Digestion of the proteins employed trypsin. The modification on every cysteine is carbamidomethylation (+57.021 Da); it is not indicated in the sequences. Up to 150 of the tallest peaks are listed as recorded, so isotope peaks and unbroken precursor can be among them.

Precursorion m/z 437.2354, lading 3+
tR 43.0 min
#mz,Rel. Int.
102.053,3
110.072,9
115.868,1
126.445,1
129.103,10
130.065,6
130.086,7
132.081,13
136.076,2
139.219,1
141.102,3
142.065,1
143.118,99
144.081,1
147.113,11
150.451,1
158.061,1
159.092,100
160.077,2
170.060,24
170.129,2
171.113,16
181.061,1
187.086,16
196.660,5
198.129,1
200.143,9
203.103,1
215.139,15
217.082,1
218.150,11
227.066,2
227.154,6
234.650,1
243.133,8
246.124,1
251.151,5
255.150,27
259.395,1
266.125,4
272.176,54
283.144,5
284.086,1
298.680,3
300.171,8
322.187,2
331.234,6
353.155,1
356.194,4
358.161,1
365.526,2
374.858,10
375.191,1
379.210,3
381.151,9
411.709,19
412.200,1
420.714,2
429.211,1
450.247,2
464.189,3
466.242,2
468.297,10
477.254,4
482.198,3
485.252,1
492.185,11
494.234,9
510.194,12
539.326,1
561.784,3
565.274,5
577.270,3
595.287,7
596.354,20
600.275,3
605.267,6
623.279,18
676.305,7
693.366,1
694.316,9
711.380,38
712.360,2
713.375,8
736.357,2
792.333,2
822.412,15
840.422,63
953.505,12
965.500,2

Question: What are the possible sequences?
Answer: {"GLWIEDGAHIAK": "confident"}

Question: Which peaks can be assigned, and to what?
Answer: [(110.072, "imm. H"), (129.103, "y1-H2O"), (130.086, "y1-NH3"), (143.118, "a2"), (147.113, "y1"), (159.092, "imm. W"), (171.113, "b2"), (215.139, "int(IE-CO)"), (218.150, "y2"), (234.650, "y4 2+"), (243.133, "int(IE)"), (251.151, "int(HI)"), (266.125, "int(GAH)"), (272.176, "int(LW-CO)"), (298.680, "y6 2+"), (300.171, "int(LW)"), (322.187, "int(AHI)"), (331.234, "y3"), (356.194, "y7 2+"), (358.161, "int(IED)"), (379.210, "int(GAHI)"), (381.151, "int(DGAH)"), (411.709, "y8-H2O 2+"), (412.200, "y8-NH3 2+"), (420.714, "y8 2+"), (429.211, "int(WIE)"), (468.297, "y4"), (477.254, "y9 2+"), (539.326, "y5"), (561.784, "y10-NH3 2+"), (596.354, "y6"), (693.366, "y7-H2O"), (711.380, "y7"), (822.412, "y8-H2O"), (840.422, "y8"), (953.505, "y9")]

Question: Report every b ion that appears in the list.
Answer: b2.

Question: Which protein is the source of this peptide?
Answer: Mannose-1-phosphate guanyltransferase (SMACR_08304, A0A8S8ZQ17), residues 333 to 344.